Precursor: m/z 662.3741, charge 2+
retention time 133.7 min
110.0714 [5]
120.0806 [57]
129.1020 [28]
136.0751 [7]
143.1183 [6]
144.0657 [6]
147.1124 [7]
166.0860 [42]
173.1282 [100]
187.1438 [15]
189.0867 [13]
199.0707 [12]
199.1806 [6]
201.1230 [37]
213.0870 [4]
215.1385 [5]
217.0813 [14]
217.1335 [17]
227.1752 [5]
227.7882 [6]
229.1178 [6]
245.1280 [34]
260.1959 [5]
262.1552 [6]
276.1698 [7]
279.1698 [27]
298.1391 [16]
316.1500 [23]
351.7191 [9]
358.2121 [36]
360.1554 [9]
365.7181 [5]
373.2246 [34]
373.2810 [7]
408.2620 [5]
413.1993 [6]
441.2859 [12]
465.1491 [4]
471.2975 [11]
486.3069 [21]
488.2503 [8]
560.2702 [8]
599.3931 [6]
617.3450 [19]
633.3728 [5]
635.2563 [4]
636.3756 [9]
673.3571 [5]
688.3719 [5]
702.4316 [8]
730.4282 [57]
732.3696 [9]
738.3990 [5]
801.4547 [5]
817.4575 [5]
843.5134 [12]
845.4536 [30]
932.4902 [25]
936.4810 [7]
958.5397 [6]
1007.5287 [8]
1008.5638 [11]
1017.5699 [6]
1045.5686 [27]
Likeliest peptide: SLDPFKPFIIF (99%)
Backbone bonds with an ion: 8 of 10
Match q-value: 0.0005
From protein: Prolow-density lipoprotein receptor-related protein 1 (Lrp1, Q91ZX7)
Protein positions: 1264-1274
Species: Mus musculus
Residues the ladder does not order: S1-L2, P7-F8
Labelled peaks: 120.0806 [Imm-F]; 166.0860 [y1]; 173.1282 [a2]; 201.1230 [b2]; 279.1698 [y2]; 298.1391 [b3-H2O]; 316.1500 [b3]; 358.2121 [int PFI]; 360.1554 [int DPF]; 373.2246 [int PFK]; 413.1993 [b4]; 471.2975 [int PFII]; 486.3069 [int KPFI]; 488.2503 [int DPFK]; 560.2702 [b5]; 617.3450 [int PFKPF]; 636.3756 [y5]; 688.3719 [b6]; 730.4282 [int PFKPFI]; 932.4902 [b8]; 1017.5699 [a9]; 1045.5686 [b9]

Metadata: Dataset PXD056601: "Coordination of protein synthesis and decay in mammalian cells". Sample origin: Mus musculus. Enzyme used for proteolysis: trypsin. Instrument: Orbitrap Exploris 480, HCD.